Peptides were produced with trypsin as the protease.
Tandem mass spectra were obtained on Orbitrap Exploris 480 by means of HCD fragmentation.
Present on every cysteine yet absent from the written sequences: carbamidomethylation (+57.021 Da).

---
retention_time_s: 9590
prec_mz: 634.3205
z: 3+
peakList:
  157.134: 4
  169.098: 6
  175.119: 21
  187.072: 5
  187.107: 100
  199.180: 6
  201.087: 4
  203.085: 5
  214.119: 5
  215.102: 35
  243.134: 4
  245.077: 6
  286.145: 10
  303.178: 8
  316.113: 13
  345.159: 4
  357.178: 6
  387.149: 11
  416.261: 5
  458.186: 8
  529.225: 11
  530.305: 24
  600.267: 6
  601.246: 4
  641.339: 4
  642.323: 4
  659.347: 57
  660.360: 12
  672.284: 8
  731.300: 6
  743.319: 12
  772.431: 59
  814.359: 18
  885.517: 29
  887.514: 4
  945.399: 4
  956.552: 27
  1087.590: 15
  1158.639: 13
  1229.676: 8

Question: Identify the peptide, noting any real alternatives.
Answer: DVADEAAAAMALIENIQR, 99%

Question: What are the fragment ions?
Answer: y1 175.12; int AD 187.07; a2 187.11; int EA 201.09; int AM 203.09; int AAA 214.12; b2 215.10; int IE 243.13; int DE 245.08; y2 303.18; int ADE 316.11; int AAAM 345.16; int IEN 357.18; int ADEA 387.15; y3 416.26; y4 530.31; b6 601.25; y5-H2O 641.34; y5-NH3 642.32; y5 659.35; b7 672.28; b8 743.32; y6 772.43; b9 814.36; y7 885.52; b10 945.40; y8 956.55; y9 1087.59; y10 1158.64; y11 1229.68

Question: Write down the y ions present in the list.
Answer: y1, y2, y3, y4, y5, y6, y7, y8, y9, y10 and y11.

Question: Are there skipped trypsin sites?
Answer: No site was missed.

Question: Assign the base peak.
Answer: m/z 187.107 is a2: the first 2 residues (DV), charge 1+, minus CO.